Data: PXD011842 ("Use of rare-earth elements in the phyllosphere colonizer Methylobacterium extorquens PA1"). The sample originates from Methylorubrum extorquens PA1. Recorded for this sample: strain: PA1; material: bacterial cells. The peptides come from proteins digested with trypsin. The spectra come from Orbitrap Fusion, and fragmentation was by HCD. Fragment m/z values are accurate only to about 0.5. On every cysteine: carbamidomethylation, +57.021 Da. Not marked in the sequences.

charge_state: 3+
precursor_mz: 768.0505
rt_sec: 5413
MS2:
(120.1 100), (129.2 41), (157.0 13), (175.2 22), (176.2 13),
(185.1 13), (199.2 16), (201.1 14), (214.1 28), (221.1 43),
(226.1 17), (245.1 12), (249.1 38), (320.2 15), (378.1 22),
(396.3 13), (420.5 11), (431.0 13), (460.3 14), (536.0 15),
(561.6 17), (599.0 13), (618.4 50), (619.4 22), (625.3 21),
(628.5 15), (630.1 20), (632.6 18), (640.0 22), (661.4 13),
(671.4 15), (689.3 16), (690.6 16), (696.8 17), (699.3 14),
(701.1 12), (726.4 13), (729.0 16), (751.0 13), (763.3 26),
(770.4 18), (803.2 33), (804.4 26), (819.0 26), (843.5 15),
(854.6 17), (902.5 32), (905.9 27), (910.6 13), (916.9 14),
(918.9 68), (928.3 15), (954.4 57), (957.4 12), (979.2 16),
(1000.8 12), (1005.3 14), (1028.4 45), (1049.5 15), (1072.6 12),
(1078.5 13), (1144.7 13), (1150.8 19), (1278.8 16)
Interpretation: FTFASLDELKTFVNAGGEEAR
How sure: 0.99
Modified residues: none
Formula: C103H156N26O34
Error: +0.8 ppm
Bond coverage: 13 of 20
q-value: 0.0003
Observed mass: 2301.130 Da
Order not shown by the fragments: S5-E8, G16-A20
Labelled peaks:
ion	m/z
immonium F	120.1
y1	175.2
a2	221.1
b2	249.1
b3	396.3
y6	618.4
y6 iso1	619.4
y12^2	640.0
y7-H2O	671.4
y7	689.3
y13^2	696.8
b12^2	701.1
y8	803.2
y9	902.5
y17^2	918.9
y18^2	954.4
y10	1049.5
y20^2	1078.5
y11	1150.8
y12	1278.8